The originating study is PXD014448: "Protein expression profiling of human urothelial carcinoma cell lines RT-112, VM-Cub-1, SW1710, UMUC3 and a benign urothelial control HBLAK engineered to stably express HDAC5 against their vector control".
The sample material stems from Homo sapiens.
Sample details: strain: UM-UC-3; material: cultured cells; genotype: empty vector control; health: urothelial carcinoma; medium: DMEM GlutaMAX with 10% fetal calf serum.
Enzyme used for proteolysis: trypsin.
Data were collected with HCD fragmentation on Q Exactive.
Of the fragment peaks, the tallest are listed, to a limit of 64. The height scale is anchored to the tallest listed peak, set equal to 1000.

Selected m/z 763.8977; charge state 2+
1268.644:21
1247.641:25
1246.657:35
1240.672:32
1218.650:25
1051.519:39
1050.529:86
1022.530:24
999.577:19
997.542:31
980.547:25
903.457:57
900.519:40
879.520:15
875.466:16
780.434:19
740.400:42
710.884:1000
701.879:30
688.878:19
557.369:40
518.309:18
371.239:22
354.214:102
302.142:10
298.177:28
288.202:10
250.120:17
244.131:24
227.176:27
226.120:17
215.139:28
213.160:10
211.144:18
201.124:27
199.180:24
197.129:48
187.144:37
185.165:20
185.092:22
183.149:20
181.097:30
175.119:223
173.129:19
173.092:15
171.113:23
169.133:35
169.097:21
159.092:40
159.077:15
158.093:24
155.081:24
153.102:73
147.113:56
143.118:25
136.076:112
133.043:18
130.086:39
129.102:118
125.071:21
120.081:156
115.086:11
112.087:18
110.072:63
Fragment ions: R-NH3 immonium = 112.087, F immonium = 120.081, Y immonium = 136.076, y1-NH3 = 158.093, y1 = 175.119, y3-NH3 = 354.214, y3 = 371.239, y4 = 518.309, y6 = 780.434, y7 = 879.520, y8 = 980.547, y10 = 1240.672
Peptide candidates:
* (+42.01)-M(+15.99)PPYTVVYFPVR (probable)
Modified residues: acetylation on the N-terminus and oxidation on M1
Precursor error: +11.1 ppm
Intensity explained: 23%
Bond coverage: 7 of 11
Organism: Homo sapiens
Precursor neutral mass: 1525.781 Da